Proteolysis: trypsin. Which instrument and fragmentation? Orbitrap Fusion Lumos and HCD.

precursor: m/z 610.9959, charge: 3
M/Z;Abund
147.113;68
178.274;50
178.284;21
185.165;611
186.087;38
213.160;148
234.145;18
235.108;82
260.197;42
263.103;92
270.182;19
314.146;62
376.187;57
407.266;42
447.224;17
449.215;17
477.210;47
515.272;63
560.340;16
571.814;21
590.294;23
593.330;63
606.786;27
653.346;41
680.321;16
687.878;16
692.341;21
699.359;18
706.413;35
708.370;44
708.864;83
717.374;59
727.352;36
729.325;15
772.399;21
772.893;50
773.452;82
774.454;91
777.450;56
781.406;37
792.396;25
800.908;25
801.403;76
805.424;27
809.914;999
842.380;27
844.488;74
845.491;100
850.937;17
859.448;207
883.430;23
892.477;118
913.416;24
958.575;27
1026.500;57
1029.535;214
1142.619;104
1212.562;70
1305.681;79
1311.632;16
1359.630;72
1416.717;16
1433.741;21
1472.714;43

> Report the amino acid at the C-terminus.
K = lysine.

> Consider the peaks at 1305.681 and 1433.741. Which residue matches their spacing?
The gap comes to 128.060. The residue that fits is glutamine (Q), residue mass 128.059.

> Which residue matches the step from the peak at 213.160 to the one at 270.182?
The match is glycine (G): gap 57.022, residue mass 57.021.

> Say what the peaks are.
147.113 y1, 260.197 y2, 407.266 y3, 593.330 y5, 706.413 y6, 777.450 y7, 892.477 y8, 1029.535 y9, 515.272 y9^2, 1142.619 y10, 571.814 y10^2, 1305.681 y11, 653.346 y11^2, 1433.741 y12, 717.374 y12^2, 781.406 y13^2, 809.914 y14^2, 859.448 y15^2, 213.160 b2, 270.182 b3, 1416.717 y12-NH3, 708.370 y12-H2O^2, 708.864 y12-NH3^2, 772.399 y13-H2O^2, 772.893 y13-NH3^2, 800.908 y14-H2O^2, 801.403 y14-NH3^2, 850.937 y15-NH3^2, 185.165 a2, 186.087 int. GQ, 314.146 int. GQQ, 477.210 int. GQQY

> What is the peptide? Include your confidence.
LVGQQYLHDALGEFIK [99%]
Likely also present: DFLAGGVAAAISK [z=2] - 234.145 y2, 263.103 b2, 376.187 b3, 447.224 b4, 560.340 y6, 773.452 y9, 844.488 y10